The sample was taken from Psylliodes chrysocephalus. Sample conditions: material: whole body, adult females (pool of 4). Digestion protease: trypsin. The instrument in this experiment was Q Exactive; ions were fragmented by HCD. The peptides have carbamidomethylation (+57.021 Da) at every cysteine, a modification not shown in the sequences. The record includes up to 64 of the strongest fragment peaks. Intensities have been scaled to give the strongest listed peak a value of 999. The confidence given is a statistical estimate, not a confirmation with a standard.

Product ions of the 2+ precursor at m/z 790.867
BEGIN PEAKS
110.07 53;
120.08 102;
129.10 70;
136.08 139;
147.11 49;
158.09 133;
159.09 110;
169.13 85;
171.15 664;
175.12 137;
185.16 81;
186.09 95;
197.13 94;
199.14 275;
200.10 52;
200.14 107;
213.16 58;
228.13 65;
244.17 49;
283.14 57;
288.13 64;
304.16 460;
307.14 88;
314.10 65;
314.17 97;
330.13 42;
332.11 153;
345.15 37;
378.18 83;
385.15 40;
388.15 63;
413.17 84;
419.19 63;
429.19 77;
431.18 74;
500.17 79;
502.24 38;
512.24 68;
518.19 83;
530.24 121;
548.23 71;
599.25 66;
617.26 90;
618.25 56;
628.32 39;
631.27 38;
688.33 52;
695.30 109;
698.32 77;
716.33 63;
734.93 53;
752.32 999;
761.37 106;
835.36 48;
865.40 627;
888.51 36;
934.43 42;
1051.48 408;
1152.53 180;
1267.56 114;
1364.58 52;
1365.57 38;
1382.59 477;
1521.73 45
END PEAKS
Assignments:
m/z 752.32: y6
m/z 171.15: a2
m/z 865.40: y7
m/z 1382.59: y11
m/z 304.16: y2
m/z 1051.48: y8
m/z 199.14: b2
m/z 1152.53: y9
m/z 332.11: DDT internal
m/z 175.12: y1
m/z 158.09: y1-NH3
m/z 530.24: b5
m/z 1267.56: y10
m/z 159.09: imm W
m/z 695.30: y5
m/z 120.08: imm F
m/z 314.17: b3
m/z 518.19: DDTW internal
m/z 698.32: b6-H2O
m/z 429.19: b4
m/z 431.18: VDDT internal
m/z 548.23: y4
m/z 512.24: b5-H2O
m/z 314.10: DDT-H2O internal
m/z 288.13: TW internal
m/z 716.33: b6
m/z 419.19: y3
m/z 1364.58: y11-H2O
m/z 688.33: a6
m/z 330.13: VDD internal
m/z 1365.57: y11-NH3
Likeliest peptide: VVDDTWIGFEDER
How sure: 0.99
Mods: none
Molecular formula: C70H101N17O25
Monoisotopic mass: 1579.7155 Da
Explained intensity: 74%
Bonds covered: 11 of 12
From protein: chitinase (PSYICH_LOCUS11737, A0A9P0CX17)
Organism: Psylliodes chrysocephalus